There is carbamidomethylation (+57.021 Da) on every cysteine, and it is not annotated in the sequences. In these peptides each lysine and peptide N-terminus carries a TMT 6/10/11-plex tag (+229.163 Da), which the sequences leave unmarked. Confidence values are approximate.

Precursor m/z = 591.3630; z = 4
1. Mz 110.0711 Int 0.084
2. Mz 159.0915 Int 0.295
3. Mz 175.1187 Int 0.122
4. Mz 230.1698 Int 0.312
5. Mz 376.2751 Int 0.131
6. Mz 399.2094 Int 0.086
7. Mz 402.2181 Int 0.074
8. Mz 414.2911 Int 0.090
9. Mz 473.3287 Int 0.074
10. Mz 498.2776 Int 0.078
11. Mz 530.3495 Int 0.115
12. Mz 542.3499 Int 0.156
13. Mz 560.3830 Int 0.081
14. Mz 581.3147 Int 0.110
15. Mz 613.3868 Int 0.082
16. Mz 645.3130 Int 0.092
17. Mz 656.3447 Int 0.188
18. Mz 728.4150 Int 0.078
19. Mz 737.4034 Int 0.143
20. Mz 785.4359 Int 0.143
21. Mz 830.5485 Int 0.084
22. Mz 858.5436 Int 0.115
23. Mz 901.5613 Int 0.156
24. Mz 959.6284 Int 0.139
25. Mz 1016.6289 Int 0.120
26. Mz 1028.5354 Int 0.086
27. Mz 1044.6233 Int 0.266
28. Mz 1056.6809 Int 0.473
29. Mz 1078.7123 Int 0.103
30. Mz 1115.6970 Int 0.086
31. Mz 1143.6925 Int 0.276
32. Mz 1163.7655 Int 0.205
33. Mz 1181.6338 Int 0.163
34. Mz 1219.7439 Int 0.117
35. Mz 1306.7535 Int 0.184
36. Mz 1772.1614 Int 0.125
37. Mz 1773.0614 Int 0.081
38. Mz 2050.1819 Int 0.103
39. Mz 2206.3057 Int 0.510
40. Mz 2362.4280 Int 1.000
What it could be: {"GDKVWVYPPEKK": "99%"}
Formula: C101[13C]16H184N20[15N]4O26; Theoretical neutral mass: 2361.4232 Da; Precursor mass error: -0.1 ppm; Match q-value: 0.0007; Source protein: Hemopexin (HPX, P02790); Residues: 113-124; Taxon: Homo sapiens; Precursor neutral mass: 2361.423 Da
Ion assignments: imm(W) (159.0915) | intact tag (230.1698) | y1 (376.2751) | b2 (402.2181) | a4 (830.5485) | b4 (858.5436) | y4 (959.6284) | a5 (1016.6289) | b5 (1044.6233) | y5 (1056.6809) | a6 (1115.6970) | b6 (1143.6925) | y6 (1219.7439) | b7 (1306.7535) | p (2362.4280)

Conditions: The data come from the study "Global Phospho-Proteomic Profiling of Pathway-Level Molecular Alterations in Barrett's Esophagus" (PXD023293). Sample from Homo sapiens. The sample: material: esophageal biopsy; multiplexed: Barrett's esophagus, paired adjacent normal and non-Barrett's control biopsies. The peptides result from digestion with trypsin. Tandem mass spectra were obtained on Q Exactive HF-X. Fragment m/z values are singly charged equivalents where a charge could be assigned, and as recorded otherwise.